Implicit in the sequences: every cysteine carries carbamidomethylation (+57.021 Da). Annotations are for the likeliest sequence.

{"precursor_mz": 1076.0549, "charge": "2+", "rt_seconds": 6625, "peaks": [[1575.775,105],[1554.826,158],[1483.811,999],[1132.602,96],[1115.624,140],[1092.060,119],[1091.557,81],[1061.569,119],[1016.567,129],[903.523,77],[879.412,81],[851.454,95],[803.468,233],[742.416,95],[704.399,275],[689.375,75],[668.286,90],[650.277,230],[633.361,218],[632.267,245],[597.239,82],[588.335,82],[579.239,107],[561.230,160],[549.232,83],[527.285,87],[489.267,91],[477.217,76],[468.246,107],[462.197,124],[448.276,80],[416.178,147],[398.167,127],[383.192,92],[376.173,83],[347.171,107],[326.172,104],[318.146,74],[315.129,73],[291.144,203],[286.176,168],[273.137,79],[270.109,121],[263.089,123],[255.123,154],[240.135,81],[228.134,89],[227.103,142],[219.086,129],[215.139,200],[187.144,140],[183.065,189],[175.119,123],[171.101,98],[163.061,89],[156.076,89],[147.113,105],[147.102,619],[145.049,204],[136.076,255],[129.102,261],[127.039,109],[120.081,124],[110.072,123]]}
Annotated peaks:
mz,ion
147.113,y1
448.276,y4
633.361,y6
704.399,y7
803.468,y8
1016.567,y10
1115.624,y11
1483.811,y15
742.416,y15^2
1554.826,y16
668.286,b7
1575.775,b17
129.102,y1-H2O
315.129,b4-H2O
416.178,b5-H2O
579.239,b6-H2O
650.277,b7-H2O
228.134,internal VAG
270.109,internal PGD
468.246,internal PGDVV
136.076,imm(Y)
Matches:
1) TSSGTYAPGDVVNVVAGQSTLK 90%
Modifications: none | Calculated monoisotopic mass: 2150.0855 Da | Precursor error: +4.5 ppm | Bond coverage: 10 of 21 | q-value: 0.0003 | Observed mass: 2150.095 Da | Peptide ends: one end was not made by the enzyme | Stretches of unproven order: T1-Y6, P8-V11, N13-V14, S19-L21

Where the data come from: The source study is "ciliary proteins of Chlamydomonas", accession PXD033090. Sample: Chlamydomonas reinhardtii. The study asks how different transition zone proteins control the protein composition of cilia in Chlamydomonas reinhardtii. Cilia were isolated from wild type and three transition zone mutants (tctn1, cep290, nphp4) and profiled by label-free proteomics. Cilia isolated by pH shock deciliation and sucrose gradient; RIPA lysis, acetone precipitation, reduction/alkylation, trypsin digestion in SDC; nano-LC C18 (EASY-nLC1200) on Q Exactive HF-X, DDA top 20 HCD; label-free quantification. Recorded for this sample: strain: 21gr (CC-1690, mt+); genotype: wild type; material: cilia. Protein digestion was performed with trypsin. Dissociation method: HCD.